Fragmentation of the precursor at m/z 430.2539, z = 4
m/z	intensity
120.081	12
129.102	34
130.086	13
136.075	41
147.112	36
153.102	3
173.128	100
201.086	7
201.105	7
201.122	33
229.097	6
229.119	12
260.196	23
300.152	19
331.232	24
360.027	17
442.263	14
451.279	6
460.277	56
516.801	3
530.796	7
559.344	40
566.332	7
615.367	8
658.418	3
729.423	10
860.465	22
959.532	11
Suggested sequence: SIKDKFLPMVVEALK
Probability: 99%
Alternatives: none
Molecular formula: C80H136N18O21S
Monoisotopic mass: 1716.9848 Da
Explained intensity: 75%
Protein: 4-guanidinobutyraldehyde dehydrogenase (kauB, Q88CA3)
Protein positions: 313-327
Observed mass: 1716.986 Da
Order not fixed by the main ion series: S1-I2, K3-M9
Fragment annotation: 120.081: immonium F; 129.102: y1-H2O; 130.086: y1-NH3; 147.112: y1; 173.128: a2; 201.086: int(EA); 201.122: b2; 229.119: int(VE); 260.196: y2; 300.152: int(VEA); 331.232: y3; 442.263: y4-H2O; 460.277: y4; 530.796: b9(2+); 559.344: y5; 658.418: y6

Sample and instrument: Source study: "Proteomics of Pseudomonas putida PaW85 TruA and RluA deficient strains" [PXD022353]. The sample under study is from Pseudomonas putida KT2440. Recorded for this sample: strain: PaW85 (KT2440 isogenic); material: whole cells; genotype: truA deletion; medium: M9 glucose + casamino acids; time: mid-log phase. Protease for the digest: trypsin. Instrument used: LTQ Orbitrap XL.